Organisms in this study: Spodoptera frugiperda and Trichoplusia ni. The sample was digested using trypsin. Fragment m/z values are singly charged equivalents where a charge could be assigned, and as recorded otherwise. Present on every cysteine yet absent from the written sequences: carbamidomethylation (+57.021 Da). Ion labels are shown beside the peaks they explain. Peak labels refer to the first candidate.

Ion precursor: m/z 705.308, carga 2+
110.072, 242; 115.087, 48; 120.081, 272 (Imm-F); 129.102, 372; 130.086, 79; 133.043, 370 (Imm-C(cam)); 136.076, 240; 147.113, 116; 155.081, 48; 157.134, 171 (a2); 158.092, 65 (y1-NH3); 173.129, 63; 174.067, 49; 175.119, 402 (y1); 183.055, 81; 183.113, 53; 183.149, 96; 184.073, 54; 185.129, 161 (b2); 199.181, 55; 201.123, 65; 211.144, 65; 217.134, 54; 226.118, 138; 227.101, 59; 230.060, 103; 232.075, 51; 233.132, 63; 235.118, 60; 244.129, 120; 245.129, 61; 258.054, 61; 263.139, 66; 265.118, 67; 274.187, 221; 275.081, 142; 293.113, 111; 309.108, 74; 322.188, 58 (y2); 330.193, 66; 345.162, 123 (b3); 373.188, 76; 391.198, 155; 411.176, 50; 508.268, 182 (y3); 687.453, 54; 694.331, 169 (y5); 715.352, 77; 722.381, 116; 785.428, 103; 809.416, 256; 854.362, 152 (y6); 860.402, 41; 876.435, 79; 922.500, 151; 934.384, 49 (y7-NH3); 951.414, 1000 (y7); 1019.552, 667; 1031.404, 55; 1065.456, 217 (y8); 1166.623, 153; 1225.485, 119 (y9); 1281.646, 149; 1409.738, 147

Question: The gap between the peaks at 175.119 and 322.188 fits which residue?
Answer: gap=147.069; residue=phenylalanine (F); residue mass=147.068

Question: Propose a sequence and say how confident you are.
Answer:
1) LACNPCGEWFR - 0.99

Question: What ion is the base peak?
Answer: m/z 951.414 is assigned as y7, that is, the last 7 residues (PCGEWFR), charge 1+.

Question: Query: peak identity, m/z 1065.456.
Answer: The ion y8 gives the peak at m/z 1065.456; it corresponds to the last 8 residues (NPCGEWFR), charge 1+.